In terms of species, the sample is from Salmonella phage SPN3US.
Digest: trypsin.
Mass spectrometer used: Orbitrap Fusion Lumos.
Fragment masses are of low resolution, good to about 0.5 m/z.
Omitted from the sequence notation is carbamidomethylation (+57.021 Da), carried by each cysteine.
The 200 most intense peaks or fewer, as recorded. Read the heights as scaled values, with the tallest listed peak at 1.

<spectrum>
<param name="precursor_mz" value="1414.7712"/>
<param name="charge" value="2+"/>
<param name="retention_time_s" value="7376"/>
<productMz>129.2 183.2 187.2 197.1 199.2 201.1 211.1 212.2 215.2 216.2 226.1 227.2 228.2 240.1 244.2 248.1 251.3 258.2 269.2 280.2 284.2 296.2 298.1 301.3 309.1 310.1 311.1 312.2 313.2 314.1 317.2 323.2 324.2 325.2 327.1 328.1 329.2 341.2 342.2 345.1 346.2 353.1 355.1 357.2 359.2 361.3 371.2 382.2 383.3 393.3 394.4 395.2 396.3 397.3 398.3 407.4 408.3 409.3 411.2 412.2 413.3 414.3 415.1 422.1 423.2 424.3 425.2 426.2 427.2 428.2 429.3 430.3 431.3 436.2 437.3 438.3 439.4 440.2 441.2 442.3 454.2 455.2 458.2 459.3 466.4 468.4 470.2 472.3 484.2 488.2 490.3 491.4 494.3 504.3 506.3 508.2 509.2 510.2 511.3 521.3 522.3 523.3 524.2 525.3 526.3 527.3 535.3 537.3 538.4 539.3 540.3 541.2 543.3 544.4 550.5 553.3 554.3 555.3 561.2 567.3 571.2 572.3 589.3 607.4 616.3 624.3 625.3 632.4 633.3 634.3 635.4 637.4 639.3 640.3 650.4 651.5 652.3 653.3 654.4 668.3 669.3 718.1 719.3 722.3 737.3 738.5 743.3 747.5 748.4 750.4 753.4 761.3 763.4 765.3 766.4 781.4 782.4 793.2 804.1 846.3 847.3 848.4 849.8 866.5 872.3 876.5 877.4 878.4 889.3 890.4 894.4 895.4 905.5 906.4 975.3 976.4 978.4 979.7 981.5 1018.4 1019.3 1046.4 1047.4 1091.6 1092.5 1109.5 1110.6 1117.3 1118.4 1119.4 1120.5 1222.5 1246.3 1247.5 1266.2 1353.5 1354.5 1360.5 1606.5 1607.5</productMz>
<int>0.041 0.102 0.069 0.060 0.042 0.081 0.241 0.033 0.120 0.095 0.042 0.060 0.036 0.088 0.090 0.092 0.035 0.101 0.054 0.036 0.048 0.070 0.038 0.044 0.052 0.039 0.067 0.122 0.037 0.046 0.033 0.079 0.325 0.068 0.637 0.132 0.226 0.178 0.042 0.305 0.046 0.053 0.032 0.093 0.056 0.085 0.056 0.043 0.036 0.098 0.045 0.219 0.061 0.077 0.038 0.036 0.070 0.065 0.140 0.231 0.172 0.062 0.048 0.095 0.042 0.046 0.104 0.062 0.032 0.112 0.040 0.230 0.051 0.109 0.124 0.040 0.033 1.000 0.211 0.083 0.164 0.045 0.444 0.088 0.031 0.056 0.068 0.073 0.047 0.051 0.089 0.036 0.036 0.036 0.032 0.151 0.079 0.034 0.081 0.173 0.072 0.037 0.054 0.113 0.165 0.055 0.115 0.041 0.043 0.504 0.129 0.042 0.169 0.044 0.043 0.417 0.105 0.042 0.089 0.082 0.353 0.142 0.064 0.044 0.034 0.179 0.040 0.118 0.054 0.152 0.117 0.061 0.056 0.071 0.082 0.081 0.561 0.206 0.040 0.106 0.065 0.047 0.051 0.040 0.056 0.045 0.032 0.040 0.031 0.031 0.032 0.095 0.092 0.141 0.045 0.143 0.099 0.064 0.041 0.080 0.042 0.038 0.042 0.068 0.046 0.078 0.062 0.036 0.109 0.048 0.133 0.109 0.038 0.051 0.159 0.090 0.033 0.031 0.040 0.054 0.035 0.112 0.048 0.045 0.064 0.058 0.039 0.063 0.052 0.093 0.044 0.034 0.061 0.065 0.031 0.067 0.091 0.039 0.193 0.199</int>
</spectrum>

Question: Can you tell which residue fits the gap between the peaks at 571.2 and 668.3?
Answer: Gap of 97.1 observed, consistent with residue mass 97.1 for proline (P).

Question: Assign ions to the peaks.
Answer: 440.2 [b5-H2O], 327.1 [b4-H2O], 458.2 [b5], 553.3 [b6-H2O], 571.2 [b6], 345.1 [b4], 430.3 [a5], 441.2 [b5-H2O 13C], 1607.5 [y15 13C], 1606.5 [y15], 543.3 [a6 or y5-H2O], 781.4 [b8], 572.3 [b6 13C], 894.4 [b9], 632.4 [y6], 889.3 [y8], 668.3 [b7], 554.3 [b6-H2O 13C], 761.3 [y7], 1119.4 [y10], 248.1 [y2], 763.4 [b8-H2O], 244.2 [b3], 490.3 [y4], 561.2 [y5], 459.3 [b5 13C], 361.3 [y3], 650.4 [b7-H2O], 876.5 [b9-H2O], 472.3 [y4-H2O], 640.3 [a7], 866.5 [a9], 1353.5 [y12], 1109.5 [b11], 1018.4 [y9], 633.3 [y6 13C], 890.4 [y8 13C], 1091.6 [b11-H2O], 1120.5 [y10 13C], 226.1 [b3-H2O], 981.5 [b10], 1110.6 [b11 13C], 491.4 [y4 13C], 1019.3 [y9 13C], 743.3 [y7-H2O], 753.4 [a8]

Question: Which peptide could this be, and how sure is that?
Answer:
- SGVTILPLLSQIPGVSFTEQEAAELTK, 0.98

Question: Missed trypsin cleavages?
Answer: None.

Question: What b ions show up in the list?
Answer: b3, b4, b5, b6, b7, b8, b9, b10 and b11.